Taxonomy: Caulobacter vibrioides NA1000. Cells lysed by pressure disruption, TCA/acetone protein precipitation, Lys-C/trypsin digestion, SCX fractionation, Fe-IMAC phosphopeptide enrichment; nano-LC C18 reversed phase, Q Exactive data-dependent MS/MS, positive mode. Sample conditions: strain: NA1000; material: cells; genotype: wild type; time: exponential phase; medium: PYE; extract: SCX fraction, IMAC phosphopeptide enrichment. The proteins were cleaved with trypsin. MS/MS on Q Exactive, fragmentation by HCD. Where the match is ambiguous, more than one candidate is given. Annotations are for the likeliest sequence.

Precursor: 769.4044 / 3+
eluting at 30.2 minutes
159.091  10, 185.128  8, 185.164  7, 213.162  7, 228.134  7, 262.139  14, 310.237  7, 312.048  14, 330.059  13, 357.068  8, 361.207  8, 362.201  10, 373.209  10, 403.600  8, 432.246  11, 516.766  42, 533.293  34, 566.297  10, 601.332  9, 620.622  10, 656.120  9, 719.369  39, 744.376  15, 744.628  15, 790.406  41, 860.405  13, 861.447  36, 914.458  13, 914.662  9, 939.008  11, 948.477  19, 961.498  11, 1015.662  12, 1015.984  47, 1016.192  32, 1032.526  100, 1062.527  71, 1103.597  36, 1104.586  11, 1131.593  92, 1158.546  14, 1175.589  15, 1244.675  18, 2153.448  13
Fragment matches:
mz,ion
262.139,y2 +DK
361.207,y3 +V
432.246,y4 +A
533.293,y5 +T
719.369,y6 +W
790.406,y7 +A
861.447,y8 +A
948.477,y9 +S
1062.527,y10 +N
1175.589,y11 +I
961.498,b9
1032.526,b10 +A
516.766,b10^2
1131.593,b11 +V
566.297,b11^2
1244.675,b12 +I
1103.597,a11
185.164,int(VI-CO)
213.162,int(VI)
228.134,int(IN)
159.091,Imm-W
Suggested sequence: AAFEARPFAAVINSAAWTAVDK
Confidence: 99%
Mods: none; Calculated mass: 2305.1855 Da; Mass error: +2.5 ppm; Matched intensity: 67%; Bonds covered: 12 of 21; Protein: dTDP-4-dehydrorhamnose reductase (CCNA_01198, A0A0H3C6R2); Protein positions: 49-70